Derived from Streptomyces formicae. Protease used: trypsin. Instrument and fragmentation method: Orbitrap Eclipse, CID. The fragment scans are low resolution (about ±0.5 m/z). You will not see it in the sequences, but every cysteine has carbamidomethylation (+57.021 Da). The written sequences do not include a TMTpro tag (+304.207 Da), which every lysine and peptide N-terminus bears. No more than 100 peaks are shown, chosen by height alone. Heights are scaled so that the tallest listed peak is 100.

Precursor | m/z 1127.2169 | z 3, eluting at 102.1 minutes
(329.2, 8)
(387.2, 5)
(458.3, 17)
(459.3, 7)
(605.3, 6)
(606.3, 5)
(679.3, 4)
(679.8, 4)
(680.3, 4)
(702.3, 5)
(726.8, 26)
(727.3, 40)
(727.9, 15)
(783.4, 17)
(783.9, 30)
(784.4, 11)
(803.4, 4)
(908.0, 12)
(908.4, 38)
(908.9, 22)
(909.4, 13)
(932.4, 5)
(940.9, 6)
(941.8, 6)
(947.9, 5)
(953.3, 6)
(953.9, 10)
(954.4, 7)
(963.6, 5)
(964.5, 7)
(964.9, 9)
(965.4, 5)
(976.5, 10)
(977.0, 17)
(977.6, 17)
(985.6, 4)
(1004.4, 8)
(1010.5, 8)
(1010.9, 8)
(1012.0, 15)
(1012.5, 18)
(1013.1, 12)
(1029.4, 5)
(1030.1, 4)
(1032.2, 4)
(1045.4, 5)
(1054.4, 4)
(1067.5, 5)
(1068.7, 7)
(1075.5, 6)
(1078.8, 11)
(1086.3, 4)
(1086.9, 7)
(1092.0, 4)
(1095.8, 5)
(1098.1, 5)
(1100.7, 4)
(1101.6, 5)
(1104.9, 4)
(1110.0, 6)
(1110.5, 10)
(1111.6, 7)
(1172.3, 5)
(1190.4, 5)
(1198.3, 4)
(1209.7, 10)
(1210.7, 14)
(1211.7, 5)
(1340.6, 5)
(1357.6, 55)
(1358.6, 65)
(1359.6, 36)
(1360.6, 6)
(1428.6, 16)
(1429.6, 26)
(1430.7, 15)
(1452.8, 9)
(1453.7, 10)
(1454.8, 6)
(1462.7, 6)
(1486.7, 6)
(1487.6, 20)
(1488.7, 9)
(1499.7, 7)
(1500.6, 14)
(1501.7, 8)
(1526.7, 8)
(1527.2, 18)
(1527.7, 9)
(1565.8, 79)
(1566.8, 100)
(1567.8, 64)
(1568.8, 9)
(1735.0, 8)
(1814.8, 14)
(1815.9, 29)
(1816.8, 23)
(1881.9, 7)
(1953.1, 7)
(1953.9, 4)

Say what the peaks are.
329.2 is y3 | 458.3 is y4 | 459.3 is y4+i | 679.3 is y13²⁺ | 702.3 is y6 | 727.3 is b9²⁺ | 803.4 is y7 | 908.0 is y18²⁺ | 932.4 is y8 | 963.6 is b5 | 964.9 is y19²⁺ | 977.0 is b14²⁺ | 1012.0 is b15²⁺ | 1086.3 is y21²⁺ | 1110.5 is b6 | 1111.6 is b6+i | 1209.7 is b7 | 1340.6 is y13-NH3 | 1357.6 is y13 | 1428.6 is y14 | 1452.8 is b9 | 1499.7 is y15 | 1526.7 is b25²⁺ | 1565.8 is b10 | 1814.8 is y18

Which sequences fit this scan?
WIETEFVNEIPAFAAPAADAETDEEPGR
ID confidence: high, 99%

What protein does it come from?
biotin carboxylase (KY5_5057c, A0A291QF60), residues 445 to 472.

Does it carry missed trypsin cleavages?
None.

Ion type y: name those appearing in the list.
y3, y4, y6, y7, y8, y13, y14, y15, y18, y19 and y21.

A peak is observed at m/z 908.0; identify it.
m/z 908.0 corresponds to y18²⁺, i.e. the last 18 residues (PAFAAPAADAETDEEPGR), charge 2+.